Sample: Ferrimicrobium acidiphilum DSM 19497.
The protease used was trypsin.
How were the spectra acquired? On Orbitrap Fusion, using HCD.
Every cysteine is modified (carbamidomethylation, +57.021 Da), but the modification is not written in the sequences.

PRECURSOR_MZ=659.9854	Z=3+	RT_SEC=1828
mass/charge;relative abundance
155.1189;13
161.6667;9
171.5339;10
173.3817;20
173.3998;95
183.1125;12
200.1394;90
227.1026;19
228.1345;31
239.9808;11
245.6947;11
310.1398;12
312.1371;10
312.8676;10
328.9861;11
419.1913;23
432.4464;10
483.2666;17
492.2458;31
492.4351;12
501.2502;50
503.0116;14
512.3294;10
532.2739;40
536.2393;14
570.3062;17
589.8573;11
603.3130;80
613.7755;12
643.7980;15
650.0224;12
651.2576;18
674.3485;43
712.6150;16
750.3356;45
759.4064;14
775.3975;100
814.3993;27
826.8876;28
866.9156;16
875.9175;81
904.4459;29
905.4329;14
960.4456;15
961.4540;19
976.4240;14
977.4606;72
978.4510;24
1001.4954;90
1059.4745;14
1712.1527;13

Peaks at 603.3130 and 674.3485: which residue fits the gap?
Taking the difference yields 71.0355, in agreement with alanine (A), residue mass 71.0371.

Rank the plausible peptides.
NIVDKDEYPQ(+0.98)TAAIEDR, 99%

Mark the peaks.
200.1394: a2
227.1026: internal-PQ(+0.98)
228.1345: b2
419.1913: y3
492.2458: y9-H2O²⁺
501.2502: y9²⁺
532.2739: y4
536.2393: internal-KDEY
603.3130: y5
643.7980: b11-H2O²⁺
674.3485: y6
775.3975: y7
814.3993: b7
866.9156: y15-H2O²⁺
875.9175: y15²⁺
904.4459: y8
960.4456: b8-NH3
977.4606: b8
1001.4954: y9

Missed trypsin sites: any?
1: after K5.

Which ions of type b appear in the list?
b2, b7 and b8.